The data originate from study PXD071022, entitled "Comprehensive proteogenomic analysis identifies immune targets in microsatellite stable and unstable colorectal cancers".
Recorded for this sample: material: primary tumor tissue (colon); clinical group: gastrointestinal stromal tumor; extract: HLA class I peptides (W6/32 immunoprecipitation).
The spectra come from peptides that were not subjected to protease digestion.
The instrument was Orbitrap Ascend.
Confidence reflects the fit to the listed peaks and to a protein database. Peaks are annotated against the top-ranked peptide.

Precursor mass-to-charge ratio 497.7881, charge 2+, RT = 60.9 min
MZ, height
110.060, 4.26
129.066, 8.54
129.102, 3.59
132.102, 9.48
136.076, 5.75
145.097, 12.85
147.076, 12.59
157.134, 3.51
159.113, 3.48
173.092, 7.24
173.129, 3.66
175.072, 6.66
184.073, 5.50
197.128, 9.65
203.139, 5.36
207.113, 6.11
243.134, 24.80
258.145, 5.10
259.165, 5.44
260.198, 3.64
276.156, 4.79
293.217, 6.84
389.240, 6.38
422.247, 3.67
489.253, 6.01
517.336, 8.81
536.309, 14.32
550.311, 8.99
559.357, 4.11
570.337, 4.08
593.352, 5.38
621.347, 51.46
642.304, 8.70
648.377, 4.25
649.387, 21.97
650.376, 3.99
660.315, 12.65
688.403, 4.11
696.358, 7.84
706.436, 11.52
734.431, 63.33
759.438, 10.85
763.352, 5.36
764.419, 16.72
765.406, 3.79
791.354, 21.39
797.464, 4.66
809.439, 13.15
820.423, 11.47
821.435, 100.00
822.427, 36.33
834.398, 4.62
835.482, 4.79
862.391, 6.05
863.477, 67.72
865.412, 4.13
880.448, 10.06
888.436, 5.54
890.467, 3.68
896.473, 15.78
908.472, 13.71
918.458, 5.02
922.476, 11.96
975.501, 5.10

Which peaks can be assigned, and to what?
132.102 [y(1) +I], 422.247 [b(4)], 550.311 [b(5) +Q], 621.347 [b(6) +A], 734.431 [b(7) +L], 863.477 [b(8) +E], 243.134 [y(2)-H2O], 821.435 [y(8)-NH3], 593.352 [a(6)], 706.436 [a(7)], 835.482 [a(8)]

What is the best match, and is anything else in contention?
{"RPPAQALEI": "98%"}
Looks chimeric with: SSGDIFLEK [z=2] - 175.072 [b(2)], 276.156 [y(2)], 389.240 [y(3)], 536.309 [y(4)], 764.419 [y(6)], 908.472 [y(8)]